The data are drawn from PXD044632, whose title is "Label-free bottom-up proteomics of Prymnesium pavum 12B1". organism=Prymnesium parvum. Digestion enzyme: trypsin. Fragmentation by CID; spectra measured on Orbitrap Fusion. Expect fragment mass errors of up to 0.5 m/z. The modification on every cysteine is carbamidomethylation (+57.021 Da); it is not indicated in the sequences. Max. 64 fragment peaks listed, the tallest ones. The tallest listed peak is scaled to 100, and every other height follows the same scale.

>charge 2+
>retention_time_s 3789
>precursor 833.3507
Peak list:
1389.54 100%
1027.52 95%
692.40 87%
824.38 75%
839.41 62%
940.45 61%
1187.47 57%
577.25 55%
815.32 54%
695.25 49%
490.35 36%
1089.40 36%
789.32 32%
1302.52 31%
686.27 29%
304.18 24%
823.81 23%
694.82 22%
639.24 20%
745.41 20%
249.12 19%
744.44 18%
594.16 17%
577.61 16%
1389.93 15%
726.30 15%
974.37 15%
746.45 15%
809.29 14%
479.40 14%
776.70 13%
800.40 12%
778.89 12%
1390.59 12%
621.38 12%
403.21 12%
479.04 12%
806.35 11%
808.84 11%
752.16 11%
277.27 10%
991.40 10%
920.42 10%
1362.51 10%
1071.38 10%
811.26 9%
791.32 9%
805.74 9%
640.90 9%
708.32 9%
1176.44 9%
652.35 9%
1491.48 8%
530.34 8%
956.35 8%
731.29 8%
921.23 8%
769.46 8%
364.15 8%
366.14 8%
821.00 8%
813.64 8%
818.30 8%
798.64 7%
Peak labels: 304.18 y_2; 403.21 y_3; 490.35 y_4; 577.25 y_5; 692.40 y_6; 839.41 y_7; 940.45 y_8; 1027.52 y_9; 1187.47 y_10; 1302.52 y_11; 1389.54 y_12; 695.25 y_12(2+); 277.27 b_2; 364.15 b_3; 639.24 b_5; 726.30 b_6; 974.37 b_8; 1089.40 b_9; 1176.44 b_10; 1362.51 b_12; 1491.48 b_13; 686.27 y_12-18(2+); 621.38 b_5-18; 708.32 b_6-18; 809.29 b_7-18; 956.35 b_8-18; 1071.38 b_9-18; 249.12 a_2; 824.38 p-18(2+)
ID: LYSDCSTFDSSVER
Chance of being right: 0.99
Elemental formula: C69H104N18O28S
Backbone bonds with an ion: 12 of 13
From protein: peptidylprolyl isomerase (AB1Y20_018341, A0AB34JNY0)
Position in protein: 61-74
Taxon: Prymnesium parvum
Neutral mass: 1664.687 Da